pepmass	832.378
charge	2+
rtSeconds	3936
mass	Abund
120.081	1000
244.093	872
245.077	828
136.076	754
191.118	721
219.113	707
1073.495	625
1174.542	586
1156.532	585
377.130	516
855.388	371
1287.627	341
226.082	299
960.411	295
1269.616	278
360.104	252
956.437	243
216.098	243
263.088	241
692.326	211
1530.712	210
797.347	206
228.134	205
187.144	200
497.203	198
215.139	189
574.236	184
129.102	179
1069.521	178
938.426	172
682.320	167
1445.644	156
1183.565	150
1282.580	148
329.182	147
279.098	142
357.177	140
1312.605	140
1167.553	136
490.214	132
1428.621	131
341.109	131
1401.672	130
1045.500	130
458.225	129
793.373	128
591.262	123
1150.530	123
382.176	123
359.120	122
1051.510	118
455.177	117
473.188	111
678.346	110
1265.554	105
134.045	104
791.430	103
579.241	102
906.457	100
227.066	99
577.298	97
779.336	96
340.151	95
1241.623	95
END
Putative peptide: FAYDGKDYLTLNED
Confidence in the match: 99%
Monoisotopic mass: 1662.7413 Da
Explained intensity: 83%
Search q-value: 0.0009
Protein match: HLA class I histocompatibility antigen, alpha chain E (HLA-E, P13747)
Taxon: Homo sapiens
Precursor neutral mass: 1662.741 Da
Residues whose order the peaks leave open: F1-A2, G5-K6
Peak annotations: 120.08 imm(F) | 244.09 NE internal | 245.08 y2-H2O+ | 136.08 imm(Y) | 191.12 a2+ | 219.11 b2+ | 1073.50 b9+ | 1174.54 b10+ | 1156.53 b10-H2O+ | 377.13 y3+ | 1287.63 b11+ | 226.08 NE-H2O internal | 960.41 b8+ | 1269.62 b11-H2O+ | 360.10 y3-NH3+ | 216.10 NE-CO internal | 263.09 y2+ | 692.33 b12-H2O++ | 1530.71 b13+ | 797.35 b7+ | 228.13 LN internal | 187.14 LT-CO internal | 497.20 b4+ | 215.14 LT internal | 574.24 y5-NH3+ | 682.32 b6+ | 1445.64 y12+ | 1282.58 y11+ | 329.18 TLN internal | 279.10 YD internal | 357.18 LNE internal | 1167.55 y10+ | 490.21 y4+ | 1428.62 y12-NH3+ | 1401.67 b12+ | 1045.50 a9+ | 458.23 TLNE internal | 591.26 y5+ | 1150.53 y10-NH3+ | 382.18 b3+ | 359.12 y3-H2O+ | 473.19 y4-NH3+ | 1265.55 y11-NH3+ | 134.05 y1+ | 779.34 b7-H2O+

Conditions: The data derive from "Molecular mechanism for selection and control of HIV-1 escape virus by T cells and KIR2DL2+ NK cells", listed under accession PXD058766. The study's record names Homo sapiens and Human immunodeficiency virus 1. Sample conditions: strain: CD4.221-C*12:02; material: B lymphoblastoid cells; treatment: HIV-1 NL4-3 PolV472A infection; genotype: virus Pol V472A mutant; time: 3 days post infection; extract: HLA class I peptides (W6/32 immunoprecipitation); fraction: even fraction pool. These are peptides measured without any protease digest. Instrument for these spectra: Q Exactive HF.